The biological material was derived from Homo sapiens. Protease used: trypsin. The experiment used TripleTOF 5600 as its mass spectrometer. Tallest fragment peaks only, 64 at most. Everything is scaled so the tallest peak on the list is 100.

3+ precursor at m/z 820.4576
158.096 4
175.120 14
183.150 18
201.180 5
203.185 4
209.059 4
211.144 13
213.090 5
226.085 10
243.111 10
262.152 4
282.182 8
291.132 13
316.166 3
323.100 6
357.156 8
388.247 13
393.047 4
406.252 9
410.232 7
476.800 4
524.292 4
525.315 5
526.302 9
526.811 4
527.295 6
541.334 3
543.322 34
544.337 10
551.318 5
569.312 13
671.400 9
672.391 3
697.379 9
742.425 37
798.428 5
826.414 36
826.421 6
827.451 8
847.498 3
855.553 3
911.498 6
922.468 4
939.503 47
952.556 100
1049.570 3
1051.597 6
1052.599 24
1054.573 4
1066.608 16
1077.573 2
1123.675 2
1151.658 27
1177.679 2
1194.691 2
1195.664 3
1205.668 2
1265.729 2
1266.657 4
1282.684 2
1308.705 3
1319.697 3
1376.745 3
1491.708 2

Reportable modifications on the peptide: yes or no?
Yes, the peptide bears an iTRAQ 8-plex tag on the N-terminus.

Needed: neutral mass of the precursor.
M = (m/z − 1.00728) × 3 = 2458.351 Da.

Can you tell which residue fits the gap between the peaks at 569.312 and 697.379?
Taking the difference yields 128.067, in agreement with glutamine (Q), residue mass 128.059.

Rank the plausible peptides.
(itraq8)-TYQELLVNQNPIAQPLASR, probability 0.99

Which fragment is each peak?
175.120 = y1+, 183.150 = PI-CO internal, 211.144 = PI internal, 243.111 = NQ internal, 262.152 = y2+, 282.182 = PIA internal, 316.166 = y3-NH3+, 525.315 = y5-H2O+, 526.302 = y5-NH3+, 541.334 = a2+, 543.322 = y5+, 551.318 = b2-H2O+, 569.312 = b2+, 697.379 = b3+, 742.425 = y7+, 798.428 = a4+, 826.421 = b4+, 922.468 = b5-NH3+, 939.503 = b5+, 952.556 = y9+, 1049.570 = y10-NH3+, 1052.599 = b6+, 1066.608 = y10+, 1151.658 = b7+, 1265.729 = b8+, 1308.705 = y12+, 1376.745 = b9-NH3+

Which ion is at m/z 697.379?
m/z 697.379 is due to b3+, that is, the first 3 residues (TYQ), charge 1+.

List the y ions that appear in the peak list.
y1, y2, y5, y7, y9, y10 and y12.

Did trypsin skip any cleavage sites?
The peptide contains none.